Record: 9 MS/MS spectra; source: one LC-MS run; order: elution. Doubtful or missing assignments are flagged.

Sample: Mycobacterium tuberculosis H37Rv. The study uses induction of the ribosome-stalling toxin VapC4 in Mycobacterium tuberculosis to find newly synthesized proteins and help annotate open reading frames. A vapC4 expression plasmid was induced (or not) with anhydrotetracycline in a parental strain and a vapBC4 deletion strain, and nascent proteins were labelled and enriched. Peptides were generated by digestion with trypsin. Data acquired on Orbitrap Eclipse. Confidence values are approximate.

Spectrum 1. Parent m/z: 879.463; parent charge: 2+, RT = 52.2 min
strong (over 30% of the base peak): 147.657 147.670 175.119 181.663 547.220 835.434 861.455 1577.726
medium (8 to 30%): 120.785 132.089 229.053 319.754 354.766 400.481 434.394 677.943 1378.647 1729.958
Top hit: unassigned

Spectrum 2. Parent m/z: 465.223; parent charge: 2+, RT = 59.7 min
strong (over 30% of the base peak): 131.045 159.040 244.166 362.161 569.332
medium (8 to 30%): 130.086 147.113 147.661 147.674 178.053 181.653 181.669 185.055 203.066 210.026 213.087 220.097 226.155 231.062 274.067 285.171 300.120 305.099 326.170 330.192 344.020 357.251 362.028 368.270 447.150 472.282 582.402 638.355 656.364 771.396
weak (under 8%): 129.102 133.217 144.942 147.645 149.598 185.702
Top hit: not identified

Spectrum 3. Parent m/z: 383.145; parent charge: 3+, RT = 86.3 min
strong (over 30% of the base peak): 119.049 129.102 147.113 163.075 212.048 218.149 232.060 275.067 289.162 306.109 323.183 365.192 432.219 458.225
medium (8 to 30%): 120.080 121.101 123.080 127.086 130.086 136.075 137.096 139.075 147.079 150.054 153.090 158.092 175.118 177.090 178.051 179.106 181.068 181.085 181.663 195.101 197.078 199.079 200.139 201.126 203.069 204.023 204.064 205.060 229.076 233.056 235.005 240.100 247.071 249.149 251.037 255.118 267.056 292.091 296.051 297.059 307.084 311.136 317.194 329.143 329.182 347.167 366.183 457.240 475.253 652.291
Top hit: no peptide assigned

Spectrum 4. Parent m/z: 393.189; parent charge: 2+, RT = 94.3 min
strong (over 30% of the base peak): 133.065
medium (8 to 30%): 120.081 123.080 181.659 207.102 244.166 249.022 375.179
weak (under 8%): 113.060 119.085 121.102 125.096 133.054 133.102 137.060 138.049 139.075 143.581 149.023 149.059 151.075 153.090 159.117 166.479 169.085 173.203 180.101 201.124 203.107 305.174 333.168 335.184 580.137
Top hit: unassigned

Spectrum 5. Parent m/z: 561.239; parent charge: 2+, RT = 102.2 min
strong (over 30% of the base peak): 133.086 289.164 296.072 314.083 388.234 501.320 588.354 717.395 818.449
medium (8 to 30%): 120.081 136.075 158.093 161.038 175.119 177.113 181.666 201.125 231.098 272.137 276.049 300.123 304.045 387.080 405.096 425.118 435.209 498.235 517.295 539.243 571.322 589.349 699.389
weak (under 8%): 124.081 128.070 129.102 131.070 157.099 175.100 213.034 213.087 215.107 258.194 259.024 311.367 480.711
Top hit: no peptide assigned

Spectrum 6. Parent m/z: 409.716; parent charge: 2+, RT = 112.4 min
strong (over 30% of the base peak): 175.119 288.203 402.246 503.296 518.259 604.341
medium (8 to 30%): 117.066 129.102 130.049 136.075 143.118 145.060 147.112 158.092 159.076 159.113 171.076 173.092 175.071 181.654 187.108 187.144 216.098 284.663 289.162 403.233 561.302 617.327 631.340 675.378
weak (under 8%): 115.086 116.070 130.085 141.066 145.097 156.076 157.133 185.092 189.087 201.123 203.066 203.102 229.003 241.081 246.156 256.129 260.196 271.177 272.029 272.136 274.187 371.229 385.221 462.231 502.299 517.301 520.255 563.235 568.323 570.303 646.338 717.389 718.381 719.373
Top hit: not identified

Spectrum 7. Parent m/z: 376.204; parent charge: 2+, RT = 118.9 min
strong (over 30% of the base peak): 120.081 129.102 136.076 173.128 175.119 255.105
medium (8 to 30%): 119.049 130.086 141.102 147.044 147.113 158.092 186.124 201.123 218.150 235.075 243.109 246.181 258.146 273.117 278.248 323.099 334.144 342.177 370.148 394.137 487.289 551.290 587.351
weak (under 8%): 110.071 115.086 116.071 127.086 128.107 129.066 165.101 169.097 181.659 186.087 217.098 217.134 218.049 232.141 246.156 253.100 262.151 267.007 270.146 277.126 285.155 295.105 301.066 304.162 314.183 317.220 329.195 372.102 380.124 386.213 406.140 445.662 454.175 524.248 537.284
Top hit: SLSM[Oxidation]VAK [tentative]
Labelled peaks: 147.11 y_1, 218.15 y_2, 317.22 y_3, 551.29 y_5, 201.12 b_2, 129.10 y_1-H2O, 130.09 y_1-NH3, 487.29 y_5-CH4SO, 270.15 b_3-H2O, 173.13 a_2

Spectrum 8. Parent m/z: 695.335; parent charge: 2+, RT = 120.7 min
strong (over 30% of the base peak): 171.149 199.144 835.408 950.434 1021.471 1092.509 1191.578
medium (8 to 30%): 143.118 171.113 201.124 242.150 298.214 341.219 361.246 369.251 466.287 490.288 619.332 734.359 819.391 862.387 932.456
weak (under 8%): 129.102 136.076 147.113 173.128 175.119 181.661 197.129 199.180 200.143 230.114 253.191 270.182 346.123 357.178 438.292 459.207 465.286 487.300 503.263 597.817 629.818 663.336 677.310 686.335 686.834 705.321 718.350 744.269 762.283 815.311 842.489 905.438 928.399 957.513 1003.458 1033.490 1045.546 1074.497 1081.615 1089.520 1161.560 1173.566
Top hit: MPGM[Oxidation]DGAQVAAAVR [leaning]
Labelled peaks: 175.12 y_1, 487.30 y_5, 842.49 y_9, 957.51 y_10, 1161.56 y_12, 629.82 y_13 2+, 597.82 y_13-CH4SO 2+, 663.34 prec-CH4SO 2+, 686.34 prec-H2O 2+, 686.83 prec-H2O 2+ isotope
Another precursor seems to contribute: VVVAADTDEETLK, charge 2, m/z 695.36; its peaks: 147.11 y_1, 199.14 b_2, 298.21 b_3, 361.25 y_3, 369.25 b_4, 490.29 y_4, 619.33 y_5, 734.36 y_6, 835.41 y_7, 950.43 y_8, 1021.47 y_9, 1092.51 y_10, 1191.58 y_11

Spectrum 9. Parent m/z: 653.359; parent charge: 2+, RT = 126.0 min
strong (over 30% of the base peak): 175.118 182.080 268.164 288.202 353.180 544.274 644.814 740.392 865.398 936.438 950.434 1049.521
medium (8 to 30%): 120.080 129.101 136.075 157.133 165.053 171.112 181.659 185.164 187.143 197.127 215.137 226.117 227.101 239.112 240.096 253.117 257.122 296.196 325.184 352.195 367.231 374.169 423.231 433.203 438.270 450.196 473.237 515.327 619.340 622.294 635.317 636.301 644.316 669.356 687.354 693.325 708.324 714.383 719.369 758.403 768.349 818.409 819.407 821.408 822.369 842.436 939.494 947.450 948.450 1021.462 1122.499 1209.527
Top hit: unknown